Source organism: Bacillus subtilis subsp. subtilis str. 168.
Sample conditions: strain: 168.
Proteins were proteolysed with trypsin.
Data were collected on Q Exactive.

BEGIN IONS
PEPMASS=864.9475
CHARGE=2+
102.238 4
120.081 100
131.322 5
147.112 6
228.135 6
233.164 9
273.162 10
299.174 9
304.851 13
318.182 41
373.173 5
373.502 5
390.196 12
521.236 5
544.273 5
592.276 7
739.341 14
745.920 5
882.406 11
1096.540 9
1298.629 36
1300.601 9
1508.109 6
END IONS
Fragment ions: 147.112 = y_1 +K, 390.196 = y_3 +QD, 521.236 = y_4 +M, 592.276 = y_5 +A, 739.341 = y_6 +F, 882.406 = y_7 +E(+14.02), 1096.540 = y_9 +TL, 1298.629 = y_11 +TT, 318.182 = b_3 +LGF, 373.173 = y_3-NH3, 120.081 = F immonium
Suggested sequence: LGFITTTLE(+14.02)FAMQDK (90%)
Chemical formula: C79H125N17O24S | Theoretical neutral mass: 1727.8804 Da | Matched intensity: 74% | Neutral mass: 1727.880 Da